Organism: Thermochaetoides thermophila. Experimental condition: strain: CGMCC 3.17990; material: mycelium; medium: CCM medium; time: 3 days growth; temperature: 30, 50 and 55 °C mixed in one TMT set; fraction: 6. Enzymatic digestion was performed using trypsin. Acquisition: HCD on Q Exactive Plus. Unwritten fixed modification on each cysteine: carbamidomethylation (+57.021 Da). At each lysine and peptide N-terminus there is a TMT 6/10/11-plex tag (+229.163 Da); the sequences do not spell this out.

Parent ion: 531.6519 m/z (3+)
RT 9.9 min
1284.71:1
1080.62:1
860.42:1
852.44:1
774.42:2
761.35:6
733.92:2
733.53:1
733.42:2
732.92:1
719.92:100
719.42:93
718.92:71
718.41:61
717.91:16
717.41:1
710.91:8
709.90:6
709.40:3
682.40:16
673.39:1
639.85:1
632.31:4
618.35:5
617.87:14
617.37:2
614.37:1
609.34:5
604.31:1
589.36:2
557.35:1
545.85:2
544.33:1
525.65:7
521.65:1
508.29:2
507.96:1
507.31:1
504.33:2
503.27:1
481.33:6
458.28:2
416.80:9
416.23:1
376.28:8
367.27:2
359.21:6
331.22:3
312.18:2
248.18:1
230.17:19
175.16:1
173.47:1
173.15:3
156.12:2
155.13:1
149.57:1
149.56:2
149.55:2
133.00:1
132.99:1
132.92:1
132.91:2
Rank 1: EGSEEVKK
Confidence in the match: 0.90
Competing matches: none close
Elemental formula: C61[13C]12H124N13[15N]3O22; Error: -3.2 ppm; Backbone bonds with an ion: 7 of 7; Protein: GrpE protein homolog (CTHT_0016060, G0S257); Residues: 79-86
Peak assignments: [(376.28, "y1"), (733.53, "y2"), (367.27, "y2++"), (416.80, "y3++"), (481.33, "y4++"), (545.85, "y5++"), (589.36, "y6++"), (617.87, "y7++"), (359.21, "b1"), (416.23, "b2"), (503.27, "b3"), (632.31, "b4"), (761.35, "b5"), (860.42, "b6"), (609.34, "b7++"), (331.22, "a1"), (604.31, "a4"), (525.65, "p-H2O+++"), (230.17, "intact tag")]